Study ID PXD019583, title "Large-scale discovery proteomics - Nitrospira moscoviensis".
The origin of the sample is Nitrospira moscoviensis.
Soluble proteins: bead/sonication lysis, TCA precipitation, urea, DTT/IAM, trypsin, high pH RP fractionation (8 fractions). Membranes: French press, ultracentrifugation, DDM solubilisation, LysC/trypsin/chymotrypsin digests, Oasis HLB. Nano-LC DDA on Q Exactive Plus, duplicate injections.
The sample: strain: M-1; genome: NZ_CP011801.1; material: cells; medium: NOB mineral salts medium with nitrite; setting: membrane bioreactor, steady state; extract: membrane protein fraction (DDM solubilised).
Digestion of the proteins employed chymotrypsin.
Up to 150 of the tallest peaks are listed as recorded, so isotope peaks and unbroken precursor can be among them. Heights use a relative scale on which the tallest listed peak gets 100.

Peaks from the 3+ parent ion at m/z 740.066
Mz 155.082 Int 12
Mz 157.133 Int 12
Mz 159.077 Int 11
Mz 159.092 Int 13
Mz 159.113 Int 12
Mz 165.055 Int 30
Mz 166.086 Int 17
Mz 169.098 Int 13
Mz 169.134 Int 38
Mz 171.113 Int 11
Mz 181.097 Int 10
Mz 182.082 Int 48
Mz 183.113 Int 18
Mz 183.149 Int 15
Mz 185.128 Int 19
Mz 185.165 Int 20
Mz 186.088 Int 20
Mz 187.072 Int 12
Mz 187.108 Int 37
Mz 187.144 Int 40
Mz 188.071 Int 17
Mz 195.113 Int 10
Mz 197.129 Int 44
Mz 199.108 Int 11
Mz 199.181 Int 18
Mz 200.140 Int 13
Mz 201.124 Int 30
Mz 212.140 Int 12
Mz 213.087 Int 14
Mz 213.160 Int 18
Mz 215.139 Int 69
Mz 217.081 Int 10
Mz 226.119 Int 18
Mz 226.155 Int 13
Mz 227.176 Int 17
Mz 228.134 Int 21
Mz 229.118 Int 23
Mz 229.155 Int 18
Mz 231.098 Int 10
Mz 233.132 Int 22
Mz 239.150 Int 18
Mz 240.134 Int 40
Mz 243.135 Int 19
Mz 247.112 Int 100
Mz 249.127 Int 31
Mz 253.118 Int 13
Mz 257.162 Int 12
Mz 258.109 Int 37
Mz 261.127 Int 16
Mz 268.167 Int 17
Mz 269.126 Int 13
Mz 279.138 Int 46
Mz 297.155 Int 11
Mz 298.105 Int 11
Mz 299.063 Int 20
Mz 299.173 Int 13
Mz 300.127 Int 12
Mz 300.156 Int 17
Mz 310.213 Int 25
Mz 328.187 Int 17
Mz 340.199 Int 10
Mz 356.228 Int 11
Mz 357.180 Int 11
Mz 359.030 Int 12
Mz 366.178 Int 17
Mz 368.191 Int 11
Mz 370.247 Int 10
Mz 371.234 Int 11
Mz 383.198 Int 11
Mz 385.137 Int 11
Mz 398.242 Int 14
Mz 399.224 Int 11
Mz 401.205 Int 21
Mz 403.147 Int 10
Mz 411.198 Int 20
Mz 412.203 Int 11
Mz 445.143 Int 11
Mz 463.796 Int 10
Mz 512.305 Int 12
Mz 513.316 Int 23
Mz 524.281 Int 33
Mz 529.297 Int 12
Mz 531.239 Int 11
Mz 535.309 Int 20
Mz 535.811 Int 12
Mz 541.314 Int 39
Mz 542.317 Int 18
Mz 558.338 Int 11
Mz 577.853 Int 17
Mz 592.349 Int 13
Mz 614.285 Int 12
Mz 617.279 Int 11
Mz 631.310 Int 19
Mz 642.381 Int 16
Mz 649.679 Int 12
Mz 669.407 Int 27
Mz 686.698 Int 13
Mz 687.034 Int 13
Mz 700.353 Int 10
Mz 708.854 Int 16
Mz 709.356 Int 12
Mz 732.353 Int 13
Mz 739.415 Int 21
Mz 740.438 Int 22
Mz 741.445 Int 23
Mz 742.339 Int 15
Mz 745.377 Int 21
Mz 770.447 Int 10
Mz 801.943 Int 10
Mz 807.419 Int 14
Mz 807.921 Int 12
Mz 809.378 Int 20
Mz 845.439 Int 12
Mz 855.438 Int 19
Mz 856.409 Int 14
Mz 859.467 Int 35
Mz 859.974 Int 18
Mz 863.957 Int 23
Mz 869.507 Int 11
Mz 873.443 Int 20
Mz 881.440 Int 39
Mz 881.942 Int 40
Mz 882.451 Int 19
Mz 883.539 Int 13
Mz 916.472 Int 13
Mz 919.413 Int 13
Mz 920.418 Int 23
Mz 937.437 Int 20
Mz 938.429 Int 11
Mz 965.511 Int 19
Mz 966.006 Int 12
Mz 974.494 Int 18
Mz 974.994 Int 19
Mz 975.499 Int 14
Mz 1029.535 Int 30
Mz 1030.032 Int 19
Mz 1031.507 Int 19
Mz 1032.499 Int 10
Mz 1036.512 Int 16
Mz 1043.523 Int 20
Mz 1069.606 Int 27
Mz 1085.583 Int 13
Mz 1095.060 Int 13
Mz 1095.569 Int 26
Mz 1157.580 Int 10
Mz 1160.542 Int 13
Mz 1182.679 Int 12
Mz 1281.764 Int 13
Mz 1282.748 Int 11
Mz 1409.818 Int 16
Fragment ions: 279.138: y2 +M[+15.9949]L, 809.378: y7, 937.437: y8 +Q, 1036.512: y9 +V, 541.314: b5, 669.407: b6 +K, 770.447: b7 +T, 883.539: b8 +I, 1069.606: b10 +AD, 535.309: b10^2, 1182.679: b11 +L, 1281.764: b12 +V, 1409.818: b13 +Q, 215.139: y2-CH4SO, 261.127: y2-H2O, 401.205: y4-CH4SO, 617.279: y6-CH4SO, 745.377: y7-CH4SO, 873.443: y8-CH4SO, 919.413: y8-H2O, 920.418: y8-NH3, 226.119: b2-NH3, 297.155: b3-NH3, 411.198: b4-NH3, 524.281: b5-NH3, 513.316: a5, 412.203: b4-NH3 M+1, 535.811: b10^2 M+1, 542.317: b5 M+1
Sequence: KNANIKTIADLVQKSEGEM[+15.9949]L
Match probability: 0.90
Not ruled out: none found
Share of listed intensity explained: 22%
Bond coverage: 9 of 19
Protein: DNA-directed RNA polymerase subunit alpha (rpoA, A0A0K2G9L2)
Protein positions: 273-292
Organism: Nitrospira moscoviensis
Measured neutral mass: 2217.176 Da
Stretches of unproven order: K1-I5, A9-D10, K14-E18, M19-L20